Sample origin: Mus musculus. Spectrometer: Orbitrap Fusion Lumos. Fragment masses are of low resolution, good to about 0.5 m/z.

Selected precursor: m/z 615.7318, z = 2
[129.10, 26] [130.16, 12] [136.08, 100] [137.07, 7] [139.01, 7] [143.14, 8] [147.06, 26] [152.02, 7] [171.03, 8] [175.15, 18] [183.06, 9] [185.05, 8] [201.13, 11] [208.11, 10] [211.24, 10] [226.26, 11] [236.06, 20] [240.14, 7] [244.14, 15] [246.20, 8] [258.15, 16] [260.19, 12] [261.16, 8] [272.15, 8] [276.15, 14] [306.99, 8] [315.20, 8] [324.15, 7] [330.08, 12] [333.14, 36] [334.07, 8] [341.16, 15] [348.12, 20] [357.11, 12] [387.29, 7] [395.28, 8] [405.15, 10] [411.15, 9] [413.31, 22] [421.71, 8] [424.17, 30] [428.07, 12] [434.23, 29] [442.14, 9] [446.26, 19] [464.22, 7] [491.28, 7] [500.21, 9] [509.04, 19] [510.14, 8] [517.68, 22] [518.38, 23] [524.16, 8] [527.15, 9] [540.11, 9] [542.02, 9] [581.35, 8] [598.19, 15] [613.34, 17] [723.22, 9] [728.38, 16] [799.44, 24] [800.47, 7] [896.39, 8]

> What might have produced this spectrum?
S[Phospho]PS[Phospho]ADSIHTR, probability 99%

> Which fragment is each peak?
175.15 y1
258.15 y2-H2O
276.15 y2
334.07 b3-H3PO4
395.28 y3-H2O
405.15 b4-H3PO4
413.31 y3
613.34 y5
728.38 y6
799.44 y7
800.47 y7 isotope

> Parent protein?
Phosphatidylinositide phosphatase SAC2 (Inpp5f, Q8CDA1), residues 941 to 950.